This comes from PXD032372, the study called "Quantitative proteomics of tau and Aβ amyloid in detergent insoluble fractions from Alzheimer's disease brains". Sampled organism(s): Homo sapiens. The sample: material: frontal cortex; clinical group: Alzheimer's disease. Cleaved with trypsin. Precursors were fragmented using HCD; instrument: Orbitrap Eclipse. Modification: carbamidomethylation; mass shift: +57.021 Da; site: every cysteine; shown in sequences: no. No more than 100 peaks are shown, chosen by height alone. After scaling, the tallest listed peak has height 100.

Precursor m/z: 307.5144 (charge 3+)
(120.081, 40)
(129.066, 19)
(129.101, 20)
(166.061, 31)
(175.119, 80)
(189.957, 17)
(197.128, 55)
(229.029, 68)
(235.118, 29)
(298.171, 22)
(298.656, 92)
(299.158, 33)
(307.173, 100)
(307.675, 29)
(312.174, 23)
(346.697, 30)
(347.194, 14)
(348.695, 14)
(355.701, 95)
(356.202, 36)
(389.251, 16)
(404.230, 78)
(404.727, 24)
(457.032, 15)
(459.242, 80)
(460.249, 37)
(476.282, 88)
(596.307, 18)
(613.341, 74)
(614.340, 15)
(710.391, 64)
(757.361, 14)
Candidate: LPPHSTIR
Confidence: very strong
Modifications: none
Chemical formula: C41H69N13O11
Cleavages seen: 6 of 7
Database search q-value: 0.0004
Protein match: WD repeat-containing protein 7 (WDR7, Q9Y4E6)
Location: 1191-1198
Order not fixed by the main ion series: T6-I7
Annotated peaks: 175.119 y1; 235.118 internal-PH; 298.171 y5-H2O^2; 346.697 y6-H2O^2; 355.701 y6^2; 356.202 y6^2+i; 389.251 y3; 404.230 y7^2; 476.282 y4; 613.341 y5; 614.340 y5+i; 710.391 y6